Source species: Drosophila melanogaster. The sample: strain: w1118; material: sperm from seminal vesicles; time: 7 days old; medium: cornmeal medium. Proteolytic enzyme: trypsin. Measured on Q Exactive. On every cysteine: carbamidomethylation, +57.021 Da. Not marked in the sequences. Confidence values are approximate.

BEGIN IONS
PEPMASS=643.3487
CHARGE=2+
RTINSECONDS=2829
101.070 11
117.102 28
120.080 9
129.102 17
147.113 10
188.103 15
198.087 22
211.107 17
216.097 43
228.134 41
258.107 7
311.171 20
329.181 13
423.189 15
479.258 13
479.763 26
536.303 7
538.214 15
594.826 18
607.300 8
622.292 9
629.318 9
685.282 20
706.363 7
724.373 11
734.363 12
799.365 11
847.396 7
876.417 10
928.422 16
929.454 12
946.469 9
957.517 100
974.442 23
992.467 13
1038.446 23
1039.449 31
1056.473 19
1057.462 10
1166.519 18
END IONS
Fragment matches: 147.113 y_1, 957.517 y_9, 479.258 y_9(2+), 216.097 b_2, 329.181 b_3, 129.102 y_1-H2O, 198.087 b_2-H2O, 311.171 b_3-H2O, 188.103 a_2, 120.080 immonium F
Proposed sequence: NTLPAAFHTVSK
Assignment confidence: fairly confident
Modifications: none
Theoretical neutral mass: 1284.6826 Da
Cleavages seen: 3 of 11
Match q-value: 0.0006
Protein: Dynein axonemal heavy chain 7 (Dhc36C, A0A6H2EJG3)
Position in protein: 1758-1769
Neutral mass: 1284.683 Da